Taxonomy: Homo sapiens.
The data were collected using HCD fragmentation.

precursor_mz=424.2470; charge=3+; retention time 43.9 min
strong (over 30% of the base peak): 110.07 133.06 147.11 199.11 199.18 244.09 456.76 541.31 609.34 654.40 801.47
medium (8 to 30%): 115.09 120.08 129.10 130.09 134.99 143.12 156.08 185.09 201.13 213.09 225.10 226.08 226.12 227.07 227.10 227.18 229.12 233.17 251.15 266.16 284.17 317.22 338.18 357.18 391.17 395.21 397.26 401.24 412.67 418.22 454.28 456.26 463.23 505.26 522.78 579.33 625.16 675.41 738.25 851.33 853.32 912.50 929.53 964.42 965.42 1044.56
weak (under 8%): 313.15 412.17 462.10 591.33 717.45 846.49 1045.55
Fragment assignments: 147.11 (y1 +K); 317.22 (y3 +GI); 454.28 (y4 +H); 541.31 (y5 +S); 654.40 (y6 +L); 801.47 (y7 +F); 401.24 (y7^2+); 929.53 (y8 +Q); 1044.56 (y9 +D); 522.78 (y9^2+); 579.33 (y10^2+ +I); 227.18 (b2 +II); 129.10 (y1-18); 130.09 (y1-17); 912.50 (y8-17); 456.26 (y8-18^2+); 456.76 (y8-17^2+); 199.18 (a2); 201.13 (internal LS); 225.10 (internal SH); 229.12 (internal ID); 244.09 (internal DQ); 338.18 (internal LSH); 357.18 (internal IDQ); 391.17 (internal DQF); 395.21 (internal LSHG); 110.07 (H immonium); 120.08 (F immonium)
Hits: {"IIDQFLSHGIK": "99%"}
Formula: C59H95N15O16; Monoisotopic mass: 1269.7081 Da; Intensity explained: 60%; Cleavages seen: 9 of 10; Protein's organism: Homo sapiens; Precursor neutral mass: 1269.719 Da; Order not fixed by the main ion series: G9-I10